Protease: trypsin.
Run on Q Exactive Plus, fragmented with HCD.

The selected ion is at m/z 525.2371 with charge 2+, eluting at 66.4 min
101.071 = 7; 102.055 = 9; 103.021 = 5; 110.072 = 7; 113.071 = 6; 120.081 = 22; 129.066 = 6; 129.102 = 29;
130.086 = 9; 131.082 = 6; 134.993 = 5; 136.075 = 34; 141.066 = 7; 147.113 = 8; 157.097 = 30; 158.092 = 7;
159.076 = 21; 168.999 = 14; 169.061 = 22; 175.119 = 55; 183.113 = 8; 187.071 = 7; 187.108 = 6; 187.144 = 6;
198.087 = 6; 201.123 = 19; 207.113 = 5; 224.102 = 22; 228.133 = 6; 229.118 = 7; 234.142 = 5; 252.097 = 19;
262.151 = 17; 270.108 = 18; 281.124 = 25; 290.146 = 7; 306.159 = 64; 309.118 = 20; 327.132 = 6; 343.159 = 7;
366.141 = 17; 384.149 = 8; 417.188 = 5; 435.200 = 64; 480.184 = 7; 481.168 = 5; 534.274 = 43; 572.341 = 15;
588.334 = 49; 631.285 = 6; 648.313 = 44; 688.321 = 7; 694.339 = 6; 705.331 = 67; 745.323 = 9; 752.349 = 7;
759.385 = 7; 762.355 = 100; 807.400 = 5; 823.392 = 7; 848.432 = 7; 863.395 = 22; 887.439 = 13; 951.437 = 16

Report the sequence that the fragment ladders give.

Precursor m/z 525.2371, charge 2+, neutral mass 1048.460 Da.

y series (read from the C-terminus; start 19.018, water plus a proton):
y1 175.119: +156.101 = R
y2 306.159: +131.040 = M
y3 435.200: +129.041 = E
y4 534.274: +99.074 = V
y5 648.313: +114.039 = N
y6 705.331: +57.018 = G
y7 762.355: +57.024 = G
y8 863.395: +101.040 = T
Going from the last y ion to the whole peptide (MH+): 186.07 = a gap that fits W, or A + D, or E + G (order open)

Together the steps give {186.07}TGGNVEMR, with each open stretch written as its mass.

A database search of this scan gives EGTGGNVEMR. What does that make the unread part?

186.07 = EG (calculated 186.064)
The peptide's calculated mass is 1048.461 Da.

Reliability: confident, 99%
Identified fragments: a1 102.055, y1-17 158.092, a2 159.076, b2-18 169.061, y1 175.119, b2 187.071, VE-28 internal 201.123, VE internal 229.118, b3-18 270.108, y2 306.159, b4-18 327.132, NVE internal 343.159, b5-18 384.149, y3-18 417.188, y3 435.200, y4 534.274, y5-17 631.285, y5 648.313, y6 705.331, y7-17 745.323, y7 762.355, y8 863.395